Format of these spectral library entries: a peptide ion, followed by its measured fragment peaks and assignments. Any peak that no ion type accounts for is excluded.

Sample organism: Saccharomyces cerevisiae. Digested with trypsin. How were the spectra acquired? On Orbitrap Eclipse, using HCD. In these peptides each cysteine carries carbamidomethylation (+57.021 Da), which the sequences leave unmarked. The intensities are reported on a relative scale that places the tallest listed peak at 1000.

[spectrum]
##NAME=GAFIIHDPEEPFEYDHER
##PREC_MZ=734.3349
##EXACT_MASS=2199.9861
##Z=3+
Product m/z	abundance	annotation
175.118	138	y1
217.133	170	int. PF-CO
245.128	123	int. PF
253.092	314	int. HD
276.133	507	b3
360.159	121	y5++
361.223	185	a4
366.177	170	int. IHD
389.217	205	b4
441.219	330	y3
498.213	128	y7++
537.736	118	y8-H2O++
546.740	737	y8++
556.246	232	y4
602.256	107	y9-H2O++
639.361	130	b6
719.309	573	y5
754.384	376	b7
781.819	111	y12++
830.341	123	y6-H2O
848.351	688	y6
850.355	405	y13++
906.889	115	y14++
963.436	113	y15++
980.472	220	b9
995.419	468	y7
1092.472	1000	y8
1109.521	730	b10
1447.611	321	y11
Confidence: confident, 99%

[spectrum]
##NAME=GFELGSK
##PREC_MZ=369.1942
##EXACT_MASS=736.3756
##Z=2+
Product m/z	abundance	annotation
177.102	1000	a2
205.097	132	b2
216.135	96	y2-H2O
234.144	240	y2
273.155	85	y3-H2O
291.166	400	y3
404.249	334	y4
515.280	236	y5-H2O
533.292	490	y5
Confidence: fairly confident, 95%

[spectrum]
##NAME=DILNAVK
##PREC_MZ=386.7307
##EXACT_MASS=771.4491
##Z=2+
Product m/z	abundance	annotation
158.092	11	int. NA-CO
186.087	27	int. NA
199.180	106	int. IL-CO
201.123	1000	a2
211.108	13	b2-H2O
227.175	20	int. IL
228.134	148	int. LN
229.117	61	b2
246.181	99	y2
285.155	48	int. NAV
299.171	331	int. LNA
317.218	91	y3
398.239	42	int. LNAV
414.234	38	y4-NH3
431.260	131	y4
544.343	559	y5
Confidence: fairly confident, 95%

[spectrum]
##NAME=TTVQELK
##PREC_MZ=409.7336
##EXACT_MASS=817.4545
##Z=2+
Product m/z	abundance	annotation
173.127	172	int. TV-CO
175.107	426	a2
183.112	40	int. TV-H2O
185.091	148	b2-H2O
201.122	80	int. TV
203.102	216	b2
228.133	181	int. VQ
240.097	44	int. QE-H2O
258.107	131	int. QE
260.196	334	y2
284.159	60	b3-H2O
329.181	47	int. TVQ
353.180	49	int. QEL-H2O
357.175	347	int. VQE
371.188	52	int. QEL
371.228	162	y3-H2O
389.238	195	y3
458.224	76	int. TVQE
470.257	50	int. VQEL
499.286	157	y4-H2O
500.272	329	y4-NH3
517.296	394	y4
616.365	1000	y5
717.411	345	y6
Confidence: confident, 99%